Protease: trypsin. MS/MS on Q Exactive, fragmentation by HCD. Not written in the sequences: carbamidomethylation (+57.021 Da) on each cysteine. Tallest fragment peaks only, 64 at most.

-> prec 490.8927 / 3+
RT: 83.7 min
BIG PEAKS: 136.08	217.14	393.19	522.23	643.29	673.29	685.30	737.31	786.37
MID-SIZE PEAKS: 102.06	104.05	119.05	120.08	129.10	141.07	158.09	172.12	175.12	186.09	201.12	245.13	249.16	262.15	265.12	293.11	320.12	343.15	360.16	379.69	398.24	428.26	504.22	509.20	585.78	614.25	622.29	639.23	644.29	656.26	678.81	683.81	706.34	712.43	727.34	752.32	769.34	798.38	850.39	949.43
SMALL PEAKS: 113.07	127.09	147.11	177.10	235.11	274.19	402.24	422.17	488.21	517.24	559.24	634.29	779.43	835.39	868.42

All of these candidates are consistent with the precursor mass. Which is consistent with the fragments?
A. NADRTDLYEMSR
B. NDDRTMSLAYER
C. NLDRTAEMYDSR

A = NADRTDLYEMSR. Looking at matched b and y ions, we get 14 for A, 2 for B and 3 for C.

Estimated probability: 99%
Peak labels: y1 175.12; y2 262.15; y3 393.19; y4 522.23; y5 685.30; y5(2+) 343.15; y6 798.38; y9(2+) 585.78; y10(2+) 643.29; y11(2+) 678.81; b2 186.09; b6 673.29; b7 786.37; b8 949.43; y4-H2O 504.22; y10-H2O(2+) 634.29; b6-NH3 656.26; b7-NH3 769.34; a2 158.09; int YE-CO 265.12; int YE 293.11; int DRTD 488.21; Imm-E 102.06; Imm-M 104.05; Imm-Y 136.08